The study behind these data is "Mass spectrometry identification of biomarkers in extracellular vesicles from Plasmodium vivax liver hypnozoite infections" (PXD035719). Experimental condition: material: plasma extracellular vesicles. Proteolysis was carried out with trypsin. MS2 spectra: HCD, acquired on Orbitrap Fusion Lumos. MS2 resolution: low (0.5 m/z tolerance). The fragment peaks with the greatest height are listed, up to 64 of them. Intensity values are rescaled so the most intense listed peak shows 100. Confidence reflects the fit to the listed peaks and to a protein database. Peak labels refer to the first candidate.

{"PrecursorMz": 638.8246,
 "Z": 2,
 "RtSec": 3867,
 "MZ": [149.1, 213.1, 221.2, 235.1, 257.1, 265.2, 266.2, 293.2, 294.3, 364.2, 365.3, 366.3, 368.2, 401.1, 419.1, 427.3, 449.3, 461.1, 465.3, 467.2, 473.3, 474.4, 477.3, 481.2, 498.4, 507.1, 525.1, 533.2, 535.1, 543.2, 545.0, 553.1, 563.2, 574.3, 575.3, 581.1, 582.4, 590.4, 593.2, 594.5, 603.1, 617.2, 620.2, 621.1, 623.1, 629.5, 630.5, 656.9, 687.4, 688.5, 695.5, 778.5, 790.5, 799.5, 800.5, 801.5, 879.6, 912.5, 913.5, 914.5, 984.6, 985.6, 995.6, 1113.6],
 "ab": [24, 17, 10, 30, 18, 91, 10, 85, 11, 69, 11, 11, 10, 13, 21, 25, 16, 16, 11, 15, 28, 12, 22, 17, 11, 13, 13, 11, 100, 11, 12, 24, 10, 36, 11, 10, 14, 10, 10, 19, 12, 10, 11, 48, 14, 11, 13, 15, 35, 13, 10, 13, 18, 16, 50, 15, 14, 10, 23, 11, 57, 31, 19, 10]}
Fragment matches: y4 at 473.3, y5 +T at 574.3, y6 +L at 687.4, y7 +L at 800.5, y8 +L at 913.5, y9 +A at 984.6, y10 +E at 1113.6, b2 +YE at 293.2, b3 +A at 364.2, b4 +L at 477.3, b5 +L at 590.4, a2 at 265.2, a4 at 449.3, b3 13C at 365.3, y5 13C at 575.3, y6 13C at 688.5, y7 13C at 801.5, y8 13C at 914.5, y9 13C at 985.6
Assignment: YEALLLTHETS (prob. 99%)
Modifications: none
Elemental formula: C57H89N13O20
Calculated monoisotopic mass: 1275.6347 Da
Mass error: -0.0 ppm
Matched intensity: 45%
Bonds covered: 7 of 10
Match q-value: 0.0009
Measured neutral mass: 1275.635 Da
Order not fixed by the main ion series: H8-S11